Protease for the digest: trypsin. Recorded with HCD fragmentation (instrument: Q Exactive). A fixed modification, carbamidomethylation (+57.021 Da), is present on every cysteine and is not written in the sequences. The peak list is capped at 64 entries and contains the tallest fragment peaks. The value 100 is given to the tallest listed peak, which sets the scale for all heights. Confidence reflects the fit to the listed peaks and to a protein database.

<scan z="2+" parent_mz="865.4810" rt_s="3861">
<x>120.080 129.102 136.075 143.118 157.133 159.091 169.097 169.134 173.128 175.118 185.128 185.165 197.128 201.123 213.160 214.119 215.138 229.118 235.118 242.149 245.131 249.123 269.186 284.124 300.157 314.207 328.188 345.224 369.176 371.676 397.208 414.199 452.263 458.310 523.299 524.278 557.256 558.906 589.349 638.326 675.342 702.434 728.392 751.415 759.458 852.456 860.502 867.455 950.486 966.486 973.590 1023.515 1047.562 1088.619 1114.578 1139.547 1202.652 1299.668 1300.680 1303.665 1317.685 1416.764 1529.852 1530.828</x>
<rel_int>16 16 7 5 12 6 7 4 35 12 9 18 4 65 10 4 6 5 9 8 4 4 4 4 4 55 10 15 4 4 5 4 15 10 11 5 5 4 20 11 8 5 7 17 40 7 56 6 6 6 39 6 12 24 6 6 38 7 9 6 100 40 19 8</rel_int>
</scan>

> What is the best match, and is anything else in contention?
1) SILVDNDLTGLMLGLR (prob. 99%)

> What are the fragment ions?
| m/z | ion |
|---|---|
| 173.128 | a_2 |
| 175.118 | y_1 |
| 185.165 | int(LV-CO) |
| 197.128 | int(LT-H2O) |
| 201.123 | b_2 |
| 213.160 | int(LV) |
| 215.138 | int(LT) |
| 229.118 | int(DL) |
| 245.131 | int(LM) |
| 314.207 | b_3 |
| 328.188 | int(LVD) |
| 345.224 | y_3 |
| 458.310 | y_4 |
| 589.349 | y_5 |
| 702.434 | y_6 |
| 759.458 | y_7 |
| 852.456 | b_8-H2O |
| 860.502 | y_8 |
| 973.590 | y_9 |
| 1088.619 | y_10 |
| 1202.652 | y_11 |
| 1299.668 | y_12-H2O |
| 1300.680 | y_12-NH3 |
| 1317.685 | y_12 |
| 1416.764 | y_13 |
| 1529.852 | y_14 |

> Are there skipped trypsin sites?
No missed sites.

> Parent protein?
Ribulokinase (araB, E6MHY2, Pseudoramibacter alactolyticus), residues 390 to 405.